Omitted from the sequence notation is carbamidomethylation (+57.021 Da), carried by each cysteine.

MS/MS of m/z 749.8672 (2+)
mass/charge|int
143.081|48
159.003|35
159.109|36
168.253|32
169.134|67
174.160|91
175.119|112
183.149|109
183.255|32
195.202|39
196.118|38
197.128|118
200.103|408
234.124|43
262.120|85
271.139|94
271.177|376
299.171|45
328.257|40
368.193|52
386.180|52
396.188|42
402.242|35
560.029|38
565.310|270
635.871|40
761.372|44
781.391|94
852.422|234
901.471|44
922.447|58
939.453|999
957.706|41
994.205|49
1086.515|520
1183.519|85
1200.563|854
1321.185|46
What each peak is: {"y1": 175.119, "y3": 402.242, "y4": 565.310, "y7": 852.422, "y8": 939.453, "y9": 1086.515, "y10": 1200.563, "b2": 143.081, "b3": 200.103, "b4": 299.171, "y2-NH3": 271.177, "b5-NH3": 396.188, "internal NF-CO": 234.124, "internal NF": 262.120, "internal GVN": 271.139}
Top hit: AAGVNFSATDYNLR (prob. 99%)
Mods: none | Monoisotopic mass: 1497.7212 Da | Order not fixed by the main ion series: A8-D10, N12-L13

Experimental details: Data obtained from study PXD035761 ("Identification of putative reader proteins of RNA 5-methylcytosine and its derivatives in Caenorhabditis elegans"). Organism: Caenorhabditis elegans. The sample: material: whole worm lysate, RNA bait pulldown; time: gravid adult; medium: NGM plates with E. coli HB101. Enzyme used for proteolysis: trypsin. Measured on Q Exactive. Where isotope peaks gave a fragment's charge, it was converted to its singly charged m/z.